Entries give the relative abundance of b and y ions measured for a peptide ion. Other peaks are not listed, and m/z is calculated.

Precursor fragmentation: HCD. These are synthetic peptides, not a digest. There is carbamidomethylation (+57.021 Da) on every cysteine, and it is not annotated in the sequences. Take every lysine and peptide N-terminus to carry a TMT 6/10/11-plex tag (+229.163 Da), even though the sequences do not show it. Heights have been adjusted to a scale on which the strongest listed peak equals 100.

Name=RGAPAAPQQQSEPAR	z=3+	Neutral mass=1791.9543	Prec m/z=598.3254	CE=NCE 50
Peak m/z,RelativeIntensity,assignment
172.108,3,y3²⁺
175.119,85,y1
193.639,7,b1²⁺
222.150,12,b2²⁺
246.156,6,y2
257.669,15,b3²⁺
306.195,51,b4²⁺
341.714,39,b5²⁺
343.209,100,y3
377.232,20,b6²⁺
386.271,23,b1
425.758,4,b7²⁺
443.293,9,b2
472.251,7,y4
489.788,5,b8²⁺
514.330,17,b3
553.817,2,b9²⁺
559.283,28,y5
611.383,18,b4
682.420,56,b5
687.342,16,y6
753.457,34,b6
815.401,18,y7
943.459,9,y8
978.568,4,b8
1040.512,7,y9
END

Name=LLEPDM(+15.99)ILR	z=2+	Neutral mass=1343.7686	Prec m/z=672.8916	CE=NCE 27
Peak m/z,RelativeIntensity,assignment
175.119,41,y1
288.203,3,y2
343.254,56,b1
401.287,4,y3
456.338,30,b2
548.323,98,y4
585.381,94,b3
760.402,56,y6
797.461,100,b5
889.445,12,y7
944.496,14,b6
1002.529,23,y8
1057.580,9,b7
1170.664,15,b8
END

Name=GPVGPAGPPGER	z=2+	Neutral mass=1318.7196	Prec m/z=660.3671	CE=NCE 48
Peak m/z,RelativeIntensity,assignment
175.119,67,y1
287.192,81,b1
304.162,4,y2
361.183,2,y3
384.244,16,b2
458.236,11,y4
483.313,32,b3
540.334,100,b4
555.289,23,y5
612.310,15,y6
637.387,4,b5
683.347,5,y7
708.424,21,b6
765.446,36,b7
780.400,11,y8
837.421,16,y9
936.490,4,y10
1033.542,7,y11
END

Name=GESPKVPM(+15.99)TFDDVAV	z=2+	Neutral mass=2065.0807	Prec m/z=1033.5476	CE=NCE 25
Peak m/z,RelativeIntensity,assignment
416.234,12,b2
503.266,12,b3
650.870,6,b8²⁺
701.394,6,b9²⁺
774.928,12,b10²⁺
832.442,42,b11²⁺
889.955,85,b12²⁺
890.455,73,y14²⁺
939.490,100,b13²⁺
957.577,9,b5
975.008,85,b14²⁺
1010.450,33,y9
1056.645,61,b6
END

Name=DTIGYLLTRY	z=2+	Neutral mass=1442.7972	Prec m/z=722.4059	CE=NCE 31
Peak m/z,RelativeIntensity,assignment
182.081,4,y1
338.182,8,y2
345.197,75,b1
439.230,10,y3
446.245,41,b2
552.314,10,y4
559.329,30,b3
616.350,39,b4
631.869,100,b9²⁺
665.398,11,y5
779.414,64,b5
885.483,33,y7
892.498,59,b6
998.567,17,y8
1005.582,30,b7
1099.615,50,y9
1106.630,10,b8
END

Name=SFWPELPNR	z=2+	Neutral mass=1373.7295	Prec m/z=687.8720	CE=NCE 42
Peak m/z,RelativeIntensity,assignment
175.119,76,y1
289.162,4,y2
317.202,91,b1
363.201,1,y6²⁺
386.215,47,y3
464.271,100,b2
499.299,79,y4
628.341,5,y5
650.350,77,b3
725.394,45,y6
747.403,4,b4
876.445,47,b5
911.473,11,y7
989.529,8,b6
1058.542,9,y8
END

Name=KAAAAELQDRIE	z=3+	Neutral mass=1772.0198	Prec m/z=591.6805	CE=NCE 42
Peak m/z,RelativeIntensity,assignment
148.060,7,y1
261.145,7,y2
294.218,21,b1²⁺
329.736,27,b2²⁺
365.255,39,b3²⁺
400.773,38,b4²⁺
417.246,52,y3
436.292,44,b5²⁺
500.813,100,b6²⁺
532.273,7,y4
557.355,20,b7²⁺
587.428,6,b1
621.385,7,b8²⁺
658.465,3,b2
660.331,8,y5
678.898,16,b9²⁺
729.502,5,b3
773.415,19,y6
800.539,5,b4
871.577,5,b5
902.458,6,y7
973.495,6,y8
1000.619,8,b6
1044.532,10,y9
1113.703,2,b7
1115.569,8,y10
1186.606,13,y11
END

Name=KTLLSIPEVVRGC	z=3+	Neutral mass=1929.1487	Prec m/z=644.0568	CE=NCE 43
Peak m/z,RelativeIntensity,assignment
179.048,10,y1
236.070,12,y2
294.218,13,b1²⁺
344.742,51,b2²⁺
392.171,10,y3
401.284,94,b3²⁺
408.705,8,y7²⁺
457.826,75,b4²⁺
491.239,11,y4
501.342,100,b5²⁺
557.884,25,b6²⁺
565.305,3,y10²⁺
587.428,11,b1
590.308,34,y5
670.931,14,b8²⁺
688.476,7,b2
719.350,19,y6
801.560,10,b3
816.403,81,y7
914.644,10,b4
929.487,6,y8
1001.676,11,b5
1016.519,15,y9
1114.760,3,b6
1129.603,8,y10
1242.688,3,y11
1343.735,4,y12
END

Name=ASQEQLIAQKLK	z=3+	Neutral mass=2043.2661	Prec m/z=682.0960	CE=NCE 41
Peak m/z,RelativeIntensity,assignment
301.207,39,b1
376.276,57,y1
388.239,29,b2
423.812,9,y3²⁺
487.842,13,y4²⁺
489.360,45,y2
516.298,44,b3
523.360,25,y5²⁺
579.902,16,y6²⁺
636.444,8,y7²⁺
645.341,60,b4
700.474,10,y8²⁺
764.995,9,y9²⁺
773.399,100,b5
778.464,17,b10²⁺
829.024,4,y10²⁺
835.006,8,b11²⁺
846.618,20,y3
872.540,9,y11²⁺
886.483,68,b6
974.676,16,y4
999.567,35,b7
1045.713,46,y5
1070.604,18,b8
1158.797,20,y6
1198.663,11,b9
1271.881,9,y7
1528.983,3,y9
END

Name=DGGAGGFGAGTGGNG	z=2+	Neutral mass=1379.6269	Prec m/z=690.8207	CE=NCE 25
Peak m/z,RelativeIntensity,assignment
190.082,20,y2
304.125,20,y4
345.197,4,b1
405.173,15,y5
459.240,4,b3
462.194,32,y6
530.277,35,b4
533.231,8,y7
590.253,21,y8
644.320,47,b6
791.389,70,b7
848.410,44,b8
919.447,100,b9
976.469,38,b10
1077.516,38,b11
1134.538,15,b12
1191.559,26,b13
END

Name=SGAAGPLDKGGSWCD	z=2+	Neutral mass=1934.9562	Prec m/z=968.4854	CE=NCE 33
Peak m/z,RelativeIntensity,assignment
294.075,9,y2
317.202,19,b1
374.224,12,b2
445.261,34,b3
516.298,49,b4
573.319,32,b5
628.374,34,b9²⁺
656.885,18,b10²⁺
682.329,7,y10²⁺
685.396,18,b11²⁺
710.840,5,y11²⁺
728.912,35,b12²⁺
783.456,13,b7
821.951,36,b13²⁺
898.483,100,b8
901.967,53,b14²⁺
1038.488,67,y7
1153.515,8,y8
1363.651,10,y10
1420.673,11,y11
1491.710,8,y12
END

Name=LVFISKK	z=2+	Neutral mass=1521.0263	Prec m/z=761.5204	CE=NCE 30
Peak m/z,RelativeIntensity,assignment
343.254,100,b1
376.276,97,y1
442.323,99,b2
467.328,8,y4²⁺
540.863,16,y5²⁺
573.886,14,b6²⁺
589.391,55,b3
590.397,40,y6²⁺
702.475,45,b4
733.534,19,y2
789.507,17,b5
820.566,70,y3
933.650,42,y4
1080.718,96,y5
1146.765,19,b6
1179.786,93,y6
END

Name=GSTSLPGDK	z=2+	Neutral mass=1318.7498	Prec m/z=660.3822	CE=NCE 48
Peak m/z,RelativeIntensity,assignment
287.192,30,b1
374.224,34,b2
376.276,87,y1
475.271,53,b3
491.303,7,y2
548.324,10,y3
562.303,100,b4
645.377,71,y4
675.387,17,b5
758.461,4,y5
845.493,2,y6
944.489,4,b8
END